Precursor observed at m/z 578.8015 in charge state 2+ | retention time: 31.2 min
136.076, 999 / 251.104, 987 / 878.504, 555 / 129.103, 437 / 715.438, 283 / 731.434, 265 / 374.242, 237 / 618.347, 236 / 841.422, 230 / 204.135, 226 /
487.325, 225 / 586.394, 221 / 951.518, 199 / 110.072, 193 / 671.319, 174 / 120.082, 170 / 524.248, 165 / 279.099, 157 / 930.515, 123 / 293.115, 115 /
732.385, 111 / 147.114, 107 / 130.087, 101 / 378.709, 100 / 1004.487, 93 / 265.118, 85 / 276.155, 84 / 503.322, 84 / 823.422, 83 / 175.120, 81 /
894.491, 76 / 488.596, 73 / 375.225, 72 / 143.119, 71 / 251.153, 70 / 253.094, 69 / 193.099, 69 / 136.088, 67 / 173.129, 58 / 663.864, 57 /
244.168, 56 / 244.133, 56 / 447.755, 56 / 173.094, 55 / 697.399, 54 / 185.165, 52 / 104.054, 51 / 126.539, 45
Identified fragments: y1 147.114, y2 204.135, y4 374.242, y5 487.325, y5 2+ 244.168, y6 586.394, y7 715.438, y8 878.504, b2 279.099, y1-H2O 129.103, y1-NH3 130.087, a2 251.104, internal-YE-CO 265.118, internal-YE 293.115, immonium Y 136.076
Putative peptide: DYYEVLGLGK
Est. probability: 0.99
Molecular formula: C54H81N11O17
Error: +6.3 ppm
Backbone bonds with an ion: 7 of 9
Residues whose order the peaks leave open: D1-Y2, G7-L8
Looks chimeric with: ATVHDFLGYLDKVEK [z=3] - b2 173.094, y2 276.155, y3 375.225, y4 503.322, b5 524.248, y5 618.347, b6 671.319, y6 731.434, b8 841.422, y8 951.518, b9 1004.487

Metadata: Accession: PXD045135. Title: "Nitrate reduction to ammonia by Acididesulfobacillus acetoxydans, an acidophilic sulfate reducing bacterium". Sample source (organism): Acididesulfobacillus acetoxydans. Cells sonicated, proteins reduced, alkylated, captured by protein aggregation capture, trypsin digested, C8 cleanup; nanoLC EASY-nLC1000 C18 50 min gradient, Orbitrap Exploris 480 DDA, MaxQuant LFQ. Experimental condition: strain: DSM 29876; material: cells; medium: anoxic basal medium with glycerol and yeast extract; time: mid-exponential phase; treatment: nitrate as electron acceptor (20 mM nitrate). Proteins were cut into peptides with trypsin. Instrument used: Orbitrap Exploris 480. Fragmentation used: HCD.